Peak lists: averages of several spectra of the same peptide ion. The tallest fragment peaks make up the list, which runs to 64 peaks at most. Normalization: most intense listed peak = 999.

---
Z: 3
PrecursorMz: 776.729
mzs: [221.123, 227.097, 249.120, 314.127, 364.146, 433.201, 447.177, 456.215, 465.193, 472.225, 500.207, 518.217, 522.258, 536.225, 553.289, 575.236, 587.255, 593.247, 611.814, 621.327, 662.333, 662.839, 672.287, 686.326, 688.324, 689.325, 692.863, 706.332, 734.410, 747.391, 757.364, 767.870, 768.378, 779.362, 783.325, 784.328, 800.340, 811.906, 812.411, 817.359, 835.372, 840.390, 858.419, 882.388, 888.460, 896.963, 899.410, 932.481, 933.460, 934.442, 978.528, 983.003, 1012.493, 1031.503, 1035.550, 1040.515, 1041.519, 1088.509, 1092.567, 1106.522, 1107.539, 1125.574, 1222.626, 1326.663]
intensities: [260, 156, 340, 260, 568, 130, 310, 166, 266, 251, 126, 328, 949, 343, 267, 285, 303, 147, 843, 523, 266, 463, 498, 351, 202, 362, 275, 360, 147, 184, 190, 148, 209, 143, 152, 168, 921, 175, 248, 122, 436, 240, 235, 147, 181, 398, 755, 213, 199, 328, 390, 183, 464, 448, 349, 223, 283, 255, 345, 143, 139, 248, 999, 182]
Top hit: TFDTAGLEVATPILVQTDDGHK 99%
Theoretical neutral mass: 2327.1645 Da | Matched intensity: 60% | Bonds covered: 16 of 21
Interpreted peaks:
221.123 → a2
249.120 → b2
364.146 → b3
447.177 → b4-H2O
456.215 → y4
465.193 → b4
518.217 → b5-H2O
536.225 → b5
575.236 → b6-H2O
593.247 → b6
611.814 → y11++
662.333 → y12++
672.287 → y6
688.324 → b7-H2O
706.332 → b7
747.391 → y14++
800.340 → y7
811.906 → y15++
812.411 → y15++ M+1
817.359 → b8-H2O
835.372 → b8
882.388 → y8-NH3
896.963 → y17++
899.410 → y8
932.481 → y18++
934.442 → b9
983.003 → y19++
1012.493 → y9
1031.503 → y20-H2O++
1040.515 → y20++
1088.509 → b11-H2O
1106.522 → b11
1107.539 → b11 M+1
1125.574 → y10
1222.626 → y11

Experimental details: Species sampled: Zea mays. The experiment used CID for fragmentation.